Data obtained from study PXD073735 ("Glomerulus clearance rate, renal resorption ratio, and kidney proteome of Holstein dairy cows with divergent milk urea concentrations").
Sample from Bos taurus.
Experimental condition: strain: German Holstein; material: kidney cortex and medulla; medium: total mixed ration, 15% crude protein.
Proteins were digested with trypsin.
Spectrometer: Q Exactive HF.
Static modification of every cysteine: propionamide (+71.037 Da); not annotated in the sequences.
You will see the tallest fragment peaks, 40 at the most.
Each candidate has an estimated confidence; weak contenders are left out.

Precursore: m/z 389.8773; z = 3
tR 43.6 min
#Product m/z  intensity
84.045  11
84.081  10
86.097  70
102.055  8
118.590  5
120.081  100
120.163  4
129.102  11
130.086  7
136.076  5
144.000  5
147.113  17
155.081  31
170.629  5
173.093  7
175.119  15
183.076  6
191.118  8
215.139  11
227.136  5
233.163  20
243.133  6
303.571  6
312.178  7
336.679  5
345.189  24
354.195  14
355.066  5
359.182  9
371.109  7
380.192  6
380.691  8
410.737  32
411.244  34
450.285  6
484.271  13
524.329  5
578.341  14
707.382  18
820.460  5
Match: EAFLEQFRK, near certain
Mods: none
Chemical formula: C54H82N14O15
Calculated monoisotopic mass: 1166.6084 Da
Mass error: +1.4 ppm
Bonds covered: 6 of 8
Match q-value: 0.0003
Precursor neutral mass: 1166.610 Da
Explained peaks:
mz,ion
147.113,y1
450.285,y3
578.341,y4
707.382,y5
354.195,y5²⁺
820.460,y6
410.737,y6²⁺
484.271,y7²⁺
129.102,y1-H2O
130.086,y1-NH3
345.189,y5-H2O²⁺
183.076,b2-H2O
102.055,a1
173.093,a2
215.139,LE-CO internal
243.133,LE internal
84.045,Imm-E-H2O
84.081,Imm-K-NH3
86.097,Imm-L/I
120.081,Imm-F